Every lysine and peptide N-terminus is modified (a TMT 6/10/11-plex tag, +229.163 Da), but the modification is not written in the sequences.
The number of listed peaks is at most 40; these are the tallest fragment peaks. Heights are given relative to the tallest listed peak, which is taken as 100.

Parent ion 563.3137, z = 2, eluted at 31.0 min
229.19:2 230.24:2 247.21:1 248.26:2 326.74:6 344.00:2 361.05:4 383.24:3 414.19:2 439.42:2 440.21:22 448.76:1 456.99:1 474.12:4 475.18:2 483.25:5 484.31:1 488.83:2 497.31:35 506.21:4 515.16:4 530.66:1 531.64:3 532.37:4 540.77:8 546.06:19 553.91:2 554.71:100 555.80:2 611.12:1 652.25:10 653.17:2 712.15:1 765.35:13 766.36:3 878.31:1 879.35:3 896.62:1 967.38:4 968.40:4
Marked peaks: 344.00 = y(3)-NH3; 361.05 = y(3); 414.19 = b(2); 440.21 = b(6) 2+; 474.12 = y(4); 497.31 = b(7) 2+ or b(3)-H2O; 515.16 = b(3); 652.25 = b(4); 653.17 = b(4) 13C; 765.35 = b(5); 766.36 = b(5) 13C; 879.35 = b(6)
Hits:
1. AITHLNNN (0.99)
Mods: only the fixed ones; Calculated mass: 1124.6141 Da; Mass error: -1.1 ppm; Share of listed intensity explained: 36%; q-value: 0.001; Protein: Heterogeneous nuclear ribonucleoprotein L (HNRNPL, P14866); Taxon: Homo sapiens; Observed mass: 1124.613 Da; Termini: one end was not made by the enzyme

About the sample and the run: Organism: Homo sapiens. Conditions of this sample: strain: WM3918; material: melanoma cells; genotype: CRKL overexpression; extract: anti-V5 immunoprecipitation; multiplexed groups: V5-tagged CRKL bait (6 replicates) and untagged CRKL control (5 replicates). Digestion enzyme: trypsin. Mass spectrometer: Orbitrap Fusion Lumos. Fragmentation method: CID. MS2 resolution: low (0.5 m/z tolerance).